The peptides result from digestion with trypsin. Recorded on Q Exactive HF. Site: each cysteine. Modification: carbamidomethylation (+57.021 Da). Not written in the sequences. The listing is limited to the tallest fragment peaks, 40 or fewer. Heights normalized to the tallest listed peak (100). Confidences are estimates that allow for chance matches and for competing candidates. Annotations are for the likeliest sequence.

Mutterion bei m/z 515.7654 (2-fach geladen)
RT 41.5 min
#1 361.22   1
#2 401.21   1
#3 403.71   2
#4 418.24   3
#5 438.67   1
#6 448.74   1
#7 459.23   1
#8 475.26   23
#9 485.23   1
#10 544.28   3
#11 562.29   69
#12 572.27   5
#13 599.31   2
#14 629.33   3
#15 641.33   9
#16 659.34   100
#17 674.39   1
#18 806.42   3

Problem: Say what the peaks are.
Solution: 361.22 y3+ +SVR, 418.24 y4+ +G, 475.26 y5+ +G, 562.29 y6+ +S, 659.34 y7+ +P, 806.42 y8+ +F, 403.71 y8++, 401.21 y4-NH3+, 544.28 y6-H2O+, 641.33 y7-H2O+, 485.23 PSGGSV internal

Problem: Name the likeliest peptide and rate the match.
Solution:
#1 (-17.03)-QLFPSGGSVR 0.99

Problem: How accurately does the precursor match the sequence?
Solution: By calculation the m/z is 515.7694, which means an error of -7.8 ppm.

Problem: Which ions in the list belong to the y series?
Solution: y3, y4, y5, y6, y7 and y8.